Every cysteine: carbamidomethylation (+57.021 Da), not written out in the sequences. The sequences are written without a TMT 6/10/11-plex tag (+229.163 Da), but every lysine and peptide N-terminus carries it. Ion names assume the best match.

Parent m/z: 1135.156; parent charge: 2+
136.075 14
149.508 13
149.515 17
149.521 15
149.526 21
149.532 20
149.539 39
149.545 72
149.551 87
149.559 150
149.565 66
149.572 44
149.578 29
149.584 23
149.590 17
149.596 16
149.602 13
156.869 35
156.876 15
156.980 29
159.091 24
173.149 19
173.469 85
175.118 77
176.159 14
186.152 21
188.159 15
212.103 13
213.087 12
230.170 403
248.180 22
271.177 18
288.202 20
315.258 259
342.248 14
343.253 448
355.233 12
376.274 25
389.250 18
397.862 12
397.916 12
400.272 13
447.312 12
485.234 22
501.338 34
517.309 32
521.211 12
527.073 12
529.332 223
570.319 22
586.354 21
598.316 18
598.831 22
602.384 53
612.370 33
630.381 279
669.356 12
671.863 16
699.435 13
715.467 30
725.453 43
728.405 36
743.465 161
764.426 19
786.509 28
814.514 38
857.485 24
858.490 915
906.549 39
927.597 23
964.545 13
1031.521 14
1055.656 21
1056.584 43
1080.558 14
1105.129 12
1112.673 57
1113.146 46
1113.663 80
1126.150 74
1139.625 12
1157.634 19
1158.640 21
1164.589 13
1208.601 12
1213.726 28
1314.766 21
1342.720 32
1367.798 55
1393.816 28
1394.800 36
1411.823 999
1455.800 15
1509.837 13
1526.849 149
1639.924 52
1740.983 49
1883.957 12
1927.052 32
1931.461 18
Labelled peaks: 175.118 y1, 288.202 y2, 389.250 y3, 517.309 y4, 814.514 y7, 927.597 y8, 1055.656 y9, 1112.673 y10, 1213.726 y11, 1314.766 y12, 1411.823 y13, 1740.983 y16, 1927.052 y17, 343.253 b1, 529.332 b2, 630.381 b3, 743.465 b4, 858.490 b5, 1056.584 b7, 1157.634 b8, 1342.720 b10, 1455.800 b11, 1526.849 b12, 1639.924 b13, 271.177 y2-NH3, 1393.816 y13-H2O, 1394.800 y13-NH3, 612.370 b3-H2O, 725.453 b4-H2O, 1139.625 b8-H2O, 315.258 a1, 501.338 a2, 602.384 a3, 715.467 a4, 1126.150 prec-H2O++, 213.087 DP internal, 355.233 LLQ internal, 485.234 PTTGQ internal, 598.316 PTTGQL internal, 159.091 W immonium, 230.170 cleaved tag, 1158.640 b8 13C
Candidate peptides:
  IWTLDPTTGQLALLQTIR | 99%
Taxon: Chaetomium thermophilum
Measured neutral mass: 2268.297 Da
Order not shown by the fragments: none

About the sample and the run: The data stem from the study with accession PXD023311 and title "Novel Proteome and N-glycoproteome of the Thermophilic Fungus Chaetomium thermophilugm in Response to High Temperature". Sampled organism(s): Thermochaetoides thermophila. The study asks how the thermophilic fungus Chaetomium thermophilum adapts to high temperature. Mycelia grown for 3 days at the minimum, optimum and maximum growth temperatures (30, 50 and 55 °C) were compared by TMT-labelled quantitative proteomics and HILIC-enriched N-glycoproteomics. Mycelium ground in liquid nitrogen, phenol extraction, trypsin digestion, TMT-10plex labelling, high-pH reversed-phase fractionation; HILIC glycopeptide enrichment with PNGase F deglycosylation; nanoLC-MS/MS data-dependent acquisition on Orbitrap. Conditions of this sample: strain: CGMCC 3.17990; material: mycelium; medium: CCM medium; time: 3 days growth; temperature: 30, 50 and 55 °C mixed in one TMT set; fraction: 13. The protein sample was treated with trypsin for digestion. The instrument was Q Exactive Plus, and the fragmentation method was HCD.